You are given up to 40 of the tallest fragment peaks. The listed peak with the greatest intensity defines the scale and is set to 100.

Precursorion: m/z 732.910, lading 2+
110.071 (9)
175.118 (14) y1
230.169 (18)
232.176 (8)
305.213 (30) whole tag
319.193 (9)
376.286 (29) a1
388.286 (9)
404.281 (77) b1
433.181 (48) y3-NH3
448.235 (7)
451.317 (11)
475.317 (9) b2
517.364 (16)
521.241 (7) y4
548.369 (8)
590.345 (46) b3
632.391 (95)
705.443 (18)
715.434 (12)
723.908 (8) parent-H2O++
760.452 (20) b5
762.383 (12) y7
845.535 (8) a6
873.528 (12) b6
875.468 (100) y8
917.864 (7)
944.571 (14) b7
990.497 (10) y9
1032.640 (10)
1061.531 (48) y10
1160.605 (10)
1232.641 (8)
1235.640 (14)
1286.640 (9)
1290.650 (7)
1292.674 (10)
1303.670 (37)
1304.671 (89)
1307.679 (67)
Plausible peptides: {"(+304.21)-VADIGLAAW(+31.99)GR": "probable"}
Formula: C59[13C]7H106N16[15N]2O19
Bonds covered: 8 of 10
Measured neutral mass: 1463.805 Da

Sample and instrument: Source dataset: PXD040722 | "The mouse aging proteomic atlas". The biological material was derived from Mus musculus. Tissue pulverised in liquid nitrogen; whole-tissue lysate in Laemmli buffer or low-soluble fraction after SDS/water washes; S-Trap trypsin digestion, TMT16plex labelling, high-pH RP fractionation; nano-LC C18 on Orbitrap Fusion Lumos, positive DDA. Proteolysis was carried out with trypsin. Instrument: Orbitrap Fusion Lumos.